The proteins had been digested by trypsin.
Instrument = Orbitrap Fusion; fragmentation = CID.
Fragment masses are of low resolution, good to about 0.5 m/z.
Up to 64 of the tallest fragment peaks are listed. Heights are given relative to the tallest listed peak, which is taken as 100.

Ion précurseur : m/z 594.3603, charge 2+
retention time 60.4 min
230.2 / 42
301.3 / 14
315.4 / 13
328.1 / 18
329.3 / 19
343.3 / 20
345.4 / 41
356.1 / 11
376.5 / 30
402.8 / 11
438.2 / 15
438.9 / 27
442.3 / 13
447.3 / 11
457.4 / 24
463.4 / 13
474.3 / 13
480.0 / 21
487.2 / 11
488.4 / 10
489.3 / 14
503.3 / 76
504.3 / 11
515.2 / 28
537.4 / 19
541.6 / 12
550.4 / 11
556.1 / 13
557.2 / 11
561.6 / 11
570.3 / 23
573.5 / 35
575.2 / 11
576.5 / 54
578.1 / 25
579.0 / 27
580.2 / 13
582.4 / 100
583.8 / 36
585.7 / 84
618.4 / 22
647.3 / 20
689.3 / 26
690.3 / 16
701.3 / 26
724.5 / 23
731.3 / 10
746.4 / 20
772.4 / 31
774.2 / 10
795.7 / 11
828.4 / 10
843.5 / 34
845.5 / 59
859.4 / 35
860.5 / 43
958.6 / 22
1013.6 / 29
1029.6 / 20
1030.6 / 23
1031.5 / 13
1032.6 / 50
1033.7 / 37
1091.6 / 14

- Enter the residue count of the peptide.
  Its length is 8 residues.

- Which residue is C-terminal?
  Arginine, i.e. R.

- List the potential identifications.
  1) [+229.1629]-LNIMAAK[+42.0106]R	0.99

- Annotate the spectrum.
  345.4  y2
487.2  y4
618.4  y5
731.3  y6
845.5  y7
343.3  b1
457.4  b2
570.3  b3
701.3  b4
772.4  b5
843.5  b6
1013.6  b7
328.1  y2-NH3
828.4  y7-NH3
315.4  a1
585.7  parent-H2O++

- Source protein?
  Catenin alpha-1 (CTNNA1, P35221), residues 187 to 194.

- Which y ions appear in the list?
  y2, y4, y5, y6 and y7.